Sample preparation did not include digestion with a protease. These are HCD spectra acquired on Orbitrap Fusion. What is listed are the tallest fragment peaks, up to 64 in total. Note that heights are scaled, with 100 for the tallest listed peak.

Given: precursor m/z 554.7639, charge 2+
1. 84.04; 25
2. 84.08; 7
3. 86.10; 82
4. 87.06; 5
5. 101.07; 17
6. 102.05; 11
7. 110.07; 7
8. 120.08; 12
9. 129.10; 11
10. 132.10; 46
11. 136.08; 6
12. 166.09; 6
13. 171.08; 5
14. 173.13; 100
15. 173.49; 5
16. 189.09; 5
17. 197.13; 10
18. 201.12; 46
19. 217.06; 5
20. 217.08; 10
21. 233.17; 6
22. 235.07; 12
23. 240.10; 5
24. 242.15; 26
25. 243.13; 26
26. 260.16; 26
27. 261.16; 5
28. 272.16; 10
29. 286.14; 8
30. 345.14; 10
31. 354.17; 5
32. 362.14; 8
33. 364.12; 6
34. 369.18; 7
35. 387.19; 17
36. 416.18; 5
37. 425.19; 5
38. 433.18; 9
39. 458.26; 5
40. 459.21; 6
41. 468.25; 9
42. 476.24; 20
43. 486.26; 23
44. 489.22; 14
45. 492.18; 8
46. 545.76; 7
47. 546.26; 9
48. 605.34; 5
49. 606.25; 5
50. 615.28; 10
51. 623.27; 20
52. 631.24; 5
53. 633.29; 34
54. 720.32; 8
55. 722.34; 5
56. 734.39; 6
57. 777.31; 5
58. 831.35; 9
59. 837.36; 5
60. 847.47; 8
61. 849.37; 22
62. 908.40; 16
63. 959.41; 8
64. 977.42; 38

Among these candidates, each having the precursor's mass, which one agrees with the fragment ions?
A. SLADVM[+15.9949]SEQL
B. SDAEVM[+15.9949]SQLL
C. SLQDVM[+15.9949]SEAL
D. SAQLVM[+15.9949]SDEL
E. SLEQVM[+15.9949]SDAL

Chosen: A (SLADVM[+15.9949]SEQL).

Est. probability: 0.99
Identified fragments: {"a2": 173.13, "imm(L/I)": 86.10, "y1": 132.10, "b2": 201.12, "b9": 977.42, "b6": 633.29, "y2-NH3": 243.13, "y2-H2O": 242.15, "y2": 260.16, "imm(E-H2O)": 84.04, "b5": 486.26, "b8": 849.37, "y5": 623.27, "y4": 476.24, "imm(Q)": 101.07, "b4": 387.19, "y8": 908.40, "M[+15.9949]S internal": 235.07, "imm(E)": 102.05, "SEQ internal": 345.14, "b3": 272.16, "b6-H2O": 615.28, "SE internal": 217.08, "b5-H2O": 468.25, "b8-H2O": 831.35, "prec-H2O++ isotope": 546.26, "ADVM[+15.9949] internal": 433.18, "ADV internal": 286.14, "DVM[+15.9949] internal": 362.14, "b9-H2O": 959.41, "M[+15.9949]SEQ internal": 492.18, "b7": 720.32, "prec-H2O++": 545.76, "b4-H2O": 369.18, "y4-NH3": 459.21, "M[+15.9949]SE internal": 364.12, "y5-NH3": 606.25, "a5": 458.26, "y7": 837.36, "y6": 722.34, "M[+15.9949]S-H2O internal": 217.06, "SE-CO internal": 189.09}